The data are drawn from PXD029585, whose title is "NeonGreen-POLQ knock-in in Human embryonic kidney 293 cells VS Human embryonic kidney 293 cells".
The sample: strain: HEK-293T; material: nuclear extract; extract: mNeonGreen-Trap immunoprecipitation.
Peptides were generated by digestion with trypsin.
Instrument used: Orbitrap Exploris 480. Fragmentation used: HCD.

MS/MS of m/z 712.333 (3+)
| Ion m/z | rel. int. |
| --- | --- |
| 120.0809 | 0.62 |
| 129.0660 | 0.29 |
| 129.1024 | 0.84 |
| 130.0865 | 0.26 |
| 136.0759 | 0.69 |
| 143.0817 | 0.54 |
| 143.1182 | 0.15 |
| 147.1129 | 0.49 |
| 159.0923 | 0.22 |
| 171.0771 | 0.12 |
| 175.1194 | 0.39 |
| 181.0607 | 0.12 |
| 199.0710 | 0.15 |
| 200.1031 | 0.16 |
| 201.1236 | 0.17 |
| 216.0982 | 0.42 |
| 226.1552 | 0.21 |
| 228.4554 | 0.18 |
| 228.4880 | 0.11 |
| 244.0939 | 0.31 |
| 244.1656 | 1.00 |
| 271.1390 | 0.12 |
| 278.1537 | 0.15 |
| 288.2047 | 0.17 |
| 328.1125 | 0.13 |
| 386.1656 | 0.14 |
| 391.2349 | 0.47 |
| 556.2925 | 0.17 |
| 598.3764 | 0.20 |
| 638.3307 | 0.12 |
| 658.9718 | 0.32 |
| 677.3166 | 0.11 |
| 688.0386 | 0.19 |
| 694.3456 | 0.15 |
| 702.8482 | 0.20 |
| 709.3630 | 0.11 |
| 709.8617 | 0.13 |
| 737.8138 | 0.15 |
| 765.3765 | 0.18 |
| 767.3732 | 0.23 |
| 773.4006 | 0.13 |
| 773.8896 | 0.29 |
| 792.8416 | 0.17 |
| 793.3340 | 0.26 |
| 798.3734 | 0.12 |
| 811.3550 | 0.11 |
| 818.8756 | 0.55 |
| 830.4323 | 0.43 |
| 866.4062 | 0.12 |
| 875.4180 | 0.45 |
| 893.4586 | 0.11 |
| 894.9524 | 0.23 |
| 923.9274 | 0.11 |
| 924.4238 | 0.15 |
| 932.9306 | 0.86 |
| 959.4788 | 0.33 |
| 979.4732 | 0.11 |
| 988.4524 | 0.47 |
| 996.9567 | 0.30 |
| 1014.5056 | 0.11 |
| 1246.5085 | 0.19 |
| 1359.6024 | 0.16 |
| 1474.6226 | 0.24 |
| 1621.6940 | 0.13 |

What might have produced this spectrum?
* AAQDLCEEALRHYEDFPK (confident)

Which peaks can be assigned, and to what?
F immonium	120.08
y1-H2O	129.10
y1-NH3	130.09
Y immonium	136.08
b2	143.08
y1	147.11
int. AQ	200.10
int. QD-CO	216.10
y2-H2O	226.16
int. QD	244.09
y2	244.17
b3	271.14
b4	386.17
y3	391.23
y10^2+	638.33
y11^2+	702.85
y12^2+	767.37
y6	798.37
y13^2+	818.88
y14-H2O^2+	866.41
y14^2+	875.42
y15-H2O^2+	923.93
y15-NH3^2+	924.42
y15^2+	932.93
y16-NH3^2+	988.45
y16^2+	996.96

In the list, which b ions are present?
b2, b3 and b4.

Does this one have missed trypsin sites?
It contains 1, located after R11.